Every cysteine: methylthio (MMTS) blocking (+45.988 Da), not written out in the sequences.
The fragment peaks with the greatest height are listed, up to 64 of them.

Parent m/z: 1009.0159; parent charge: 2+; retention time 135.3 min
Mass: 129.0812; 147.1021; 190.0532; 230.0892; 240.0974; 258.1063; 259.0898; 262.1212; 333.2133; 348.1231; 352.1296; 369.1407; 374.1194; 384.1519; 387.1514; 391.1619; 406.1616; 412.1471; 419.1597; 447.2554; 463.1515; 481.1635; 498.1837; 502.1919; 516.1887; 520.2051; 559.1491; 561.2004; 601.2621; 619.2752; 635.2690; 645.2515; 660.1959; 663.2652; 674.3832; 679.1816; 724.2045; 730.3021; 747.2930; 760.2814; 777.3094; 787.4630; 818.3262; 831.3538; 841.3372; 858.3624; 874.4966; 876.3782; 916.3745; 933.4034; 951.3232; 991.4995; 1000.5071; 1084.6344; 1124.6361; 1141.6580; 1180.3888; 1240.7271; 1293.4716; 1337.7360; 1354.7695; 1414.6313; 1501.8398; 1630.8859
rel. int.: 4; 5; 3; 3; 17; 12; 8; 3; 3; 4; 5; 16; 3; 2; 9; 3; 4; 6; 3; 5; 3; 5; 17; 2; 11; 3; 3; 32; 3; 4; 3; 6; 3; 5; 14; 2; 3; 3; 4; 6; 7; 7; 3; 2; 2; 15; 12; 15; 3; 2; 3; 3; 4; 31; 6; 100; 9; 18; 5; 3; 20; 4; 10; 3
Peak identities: 1141.6580 is y11, 1084.6344 is y10, 1354.7695 is y13, 1240.7271 is y12, 240.0974 is b2-H2O, 498.1837 is b4-H2O, 369.1407 is b3-H2O, 876.3782 is b7, 858.3624 is b7-H2O, 674.3832 is y6, 874.4966 is y8, 258.1063 is b2, 516.1887 is b4, 1501.8398 is y14, 387.1514 is b3, 777.3094 is b6, 787.4630 is y7, 645.2515 is b5-H2O, 760.2814 is b6-NH3, 1124.6361 is y11-NH3, 663.2652 is b5, 447.2554 is y4, 406.1616 is int EEF, 1000.5071 is parent-NH3²⁺, 333.2133 is y3, 391.1619 is int EFN, 262.1212 is int FN, 916.3745 is b8-NH3, 1630.8859 is y15, 520.2051 is int EEFN, 1337.7360 is y13-NH3, 635.2690 is a5, 933.4034 is b8
Proposed sequence: EQEEFNVGPLSILNNSVK
Match confidence: 99%
Mods: none
Molecular formula: C88H141N23O31
Calculated monoisotopic mass: 2016.0164 Da
Precursor error: +0.4 ppm
Matched intensity: 74%
Cleavages seen: 12 of 17
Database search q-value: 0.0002
Protein's organism: Heligmosomoides polygyrus

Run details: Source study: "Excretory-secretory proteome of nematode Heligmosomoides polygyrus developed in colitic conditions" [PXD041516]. The sample was taken from Heligmosomoides polygyrus bakeri. The sample: material: excretory-secretory products; time: L4 stage (6 days post infection). The sample was digested using trypsin. Instrument | LTQ Orbitrap Elite.